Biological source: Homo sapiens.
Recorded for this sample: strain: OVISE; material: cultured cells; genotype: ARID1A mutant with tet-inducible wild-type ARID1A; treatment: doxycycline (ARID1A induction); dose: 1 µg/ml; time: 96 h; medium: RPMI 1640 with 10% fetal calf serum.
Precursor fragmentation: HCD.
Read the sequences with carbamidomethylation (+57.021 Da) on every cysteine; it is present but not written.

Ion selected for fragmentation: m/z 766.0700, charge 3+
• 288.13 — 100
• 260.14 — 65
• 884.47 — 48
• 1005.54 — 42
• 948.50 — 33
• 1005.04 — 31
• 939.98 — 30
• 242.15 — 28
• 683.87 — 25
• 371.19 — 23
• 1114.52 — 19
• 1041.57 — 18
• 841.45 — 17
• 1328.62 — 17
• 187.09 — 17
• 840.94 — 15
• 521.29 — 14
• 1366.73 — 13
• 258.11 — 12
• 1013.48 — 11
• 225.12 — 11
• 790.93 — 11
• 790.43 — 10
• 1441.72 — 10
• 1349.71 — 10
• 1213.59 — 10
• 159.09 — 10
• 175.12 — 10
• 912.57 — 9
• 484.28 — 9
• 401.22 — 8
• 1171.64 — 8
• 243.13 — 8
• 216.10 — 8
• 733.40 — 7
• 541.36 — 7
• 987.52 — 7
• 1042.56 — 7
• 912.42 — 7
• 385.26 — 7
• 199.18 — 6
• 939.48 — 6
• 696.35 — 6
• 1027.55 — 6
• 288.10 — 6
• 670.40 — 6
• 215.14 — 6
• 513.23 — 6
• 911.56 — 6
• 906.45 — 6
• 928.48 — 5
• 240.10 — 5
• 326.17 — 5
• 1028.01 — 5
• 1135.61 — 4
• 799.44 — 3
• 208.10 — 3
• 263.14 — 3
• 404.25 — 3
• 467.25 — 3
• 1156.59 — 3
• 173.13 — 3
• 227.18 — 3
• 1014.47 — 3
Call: TWIQSTNVPIDIEEERPIR
Certainty: 0.99
Alternatives: n/a
PTMs: none
Formula: C101H162N28O33
Monoisotopic mass: 2295.1859 Da
Mass error: +1.0 ppm
Matched intensity: 72%
From protein: Inositol 1,4,5-trisphosphate-gated calcium channel ITPR3 (ITPR3, Q14573)
Species: Homo sapiens
Measured neutral mass: 2295.188 Da
Matched peaks:
  159.09 W immonium
  175.12 y1
  215.14 IE-CO internal
  216.10 QS internal
  225.12 IE-H2O internal
  242.15 IQ internal
  243.13 IE internal
  260.14 a2
  288.13 b2
  326.17 PID internal
  385.26 y3
  401.22 b3
  521.29 y8(2+)
  541.36 y4
  670.40 y5
  683.87 y11(2+)
  733.40 y12(2+)
  790.43 y13(2+)
  790.93 y13(2+)+i
  799.44 y6
  840.94 y14(2+)
  841.45 y14(2+)+i
  884.47 y15(2+)
  928.48 y7
  939.48 y16-H2O(2+)
  939.98 y16-NH3(2+)
  948.50 y16(2+)
  1005.04 y17(2+)
  1005.54 y17(2+)+i
  1041.57 y8
  1156.59 y9
  1349.71 y11-NH3
  1366.73 y11